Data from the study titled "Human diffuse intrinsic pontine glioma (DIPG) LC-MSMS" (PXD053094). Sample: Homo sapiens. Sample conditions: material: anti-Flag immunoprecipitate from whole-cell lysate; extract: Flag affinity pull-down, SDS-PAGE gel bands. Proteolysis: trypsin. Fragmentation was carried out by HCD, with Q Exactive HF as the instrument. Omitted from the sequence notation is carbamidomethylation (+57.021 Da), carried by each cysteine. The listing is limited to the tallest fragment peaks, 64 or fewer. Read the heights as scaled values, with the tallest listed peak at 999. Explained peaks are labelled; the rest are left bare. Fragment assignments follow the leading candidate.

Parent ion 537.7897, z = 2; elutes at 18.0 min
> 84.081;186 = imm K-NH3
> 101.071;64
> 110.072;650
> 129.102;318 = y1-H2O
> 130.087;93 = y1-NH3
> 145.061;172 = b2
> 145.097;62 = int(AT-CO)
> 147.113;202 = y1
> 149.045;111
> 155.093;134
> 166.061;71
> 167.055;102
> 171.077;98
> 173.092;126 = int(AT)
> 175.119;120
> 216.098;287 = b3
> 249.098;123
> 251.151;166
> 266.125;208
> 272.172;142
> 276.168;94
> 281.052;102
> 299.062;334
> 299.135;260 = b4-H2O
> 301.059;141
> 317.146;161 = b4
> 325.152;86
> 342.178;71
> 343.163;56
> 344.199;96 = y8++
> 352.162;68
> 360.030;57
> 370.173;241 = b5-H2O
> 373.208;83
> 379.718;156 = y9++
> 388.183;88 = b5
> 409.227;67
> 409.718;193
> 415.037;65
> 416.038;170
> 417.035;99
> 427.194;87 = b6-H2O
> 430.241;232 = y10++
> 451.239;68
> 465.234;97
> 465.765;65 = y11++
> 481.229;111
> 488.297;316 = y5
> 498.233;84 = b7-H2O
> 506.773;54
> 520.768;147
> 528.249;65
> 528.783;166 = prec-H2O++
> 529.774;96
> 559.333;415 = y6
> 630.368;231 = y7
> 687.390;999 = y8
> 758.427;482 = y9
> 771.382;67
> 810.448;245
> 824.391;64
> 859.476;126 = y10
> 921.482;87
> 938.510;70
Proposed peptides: {"SGATAGAAGGR(+14.02)GK": "85%", "something unlisted": "15%"}
Mods: methylation on R11
Precursor mass error: +6.6 ppm
Intensity explained: 54%
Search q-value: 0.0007
Protein match: T-complex protein 1 subunit delta (CCT4, P50991)
Residues: 9-21
Taxon: Homo sapiens
Order not shown by the fragments: S1-G2, G9-G12